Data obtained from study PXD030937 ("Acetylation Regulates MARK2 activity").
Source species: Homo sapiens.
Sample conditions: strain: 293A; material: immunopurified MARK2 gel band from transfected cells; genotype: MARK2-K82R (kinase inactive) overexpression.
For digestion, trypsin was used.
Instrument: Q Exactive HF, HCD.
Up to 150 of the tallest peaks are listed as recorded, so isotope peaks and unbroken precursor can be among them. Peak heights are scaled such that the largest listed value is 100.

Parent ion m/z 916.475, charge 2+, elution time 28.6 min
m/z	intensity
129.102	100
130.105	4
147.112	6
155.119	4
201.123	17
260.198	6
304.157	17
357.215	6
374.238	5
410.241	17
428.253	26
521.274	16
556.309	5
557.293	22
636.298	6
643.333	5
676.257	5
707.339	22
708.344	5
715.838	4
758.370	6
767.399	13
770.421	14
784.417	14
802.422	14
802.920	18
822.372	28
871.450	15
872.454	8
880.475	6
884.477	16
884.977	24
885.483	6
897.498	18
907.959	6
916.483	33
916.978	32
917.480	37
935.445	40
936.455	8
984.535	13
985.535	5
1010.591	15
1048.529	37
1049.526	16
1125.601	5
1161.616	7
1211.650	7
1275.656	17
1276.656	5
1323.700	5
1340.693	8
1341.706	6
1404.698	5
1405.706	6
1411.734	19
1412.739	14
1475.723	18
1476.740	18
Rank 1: DLKAENLLLDADM[Oxidation]NIK
Match probability: 99%
Close rivals: nothing close
Modifications: oxidation on M13 | Molecular formula: C78H134N20O28S | Matched intensity: 80% | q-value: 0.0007 | Order not fixed by the main ion series: D1-L2
Peak labels:
* 129.102 = y1-H2O
* 130.105 = y1-H2O isotope
* 147.112 = y1
* 201.123 = a2
* 260.198 = y2
* 357.215 = b3
* 374.238 = y3
* 410.241 = b4-H2O
* 428.253 = b4
* 521.274 = y4
* 557.293 = b5
* 636.298 = y5
* 707.339 = y6
* 708.344 = y6 isotope
* 758.370 = y7-CH4SO
* 767.399 = b7-NH3
* 770.421 = y14-CH4SO++
* 784.417 = b7
* 802.422 = y14++
* 802.920 = y14++ isotope
* 822.372 = y7
* 871.450 = y8-CH4SO
* 872.454 = y8-CH4SO isotope
* 880.475 = b8-NH3
* 884.477 = prec-CH4SO++
* 884.977 = prec-CH4SO++ isotope
* 885.483 = prec-CH4SO++ 2nd isotope
* 897.498 = b8
* 907.959 = prec-NH3++
* 935.445 = y8
* 936.455 = y8 isotope
* 984.535 = y9-CH4SO
* 985.535 = y9-CH4SO isotope
* 1010.591 = b9
* 1048.529 = y9
* 1049.526 = y9 isotope
* 1125.601 = b10
* 1161.616 = y10
* 1275.656 = y11
* 1276.656 = y11 isotope
* 1340.693 = y12-CH4SO
* 1341.706 = y12-CH4SO isotope
* 1404.698 = y12
* 1405.706 = y12 isotope
* 1411.734 = y13-CH4SO
* 1412.739 = y13-CH4SO isotope
* 1475.723 = y13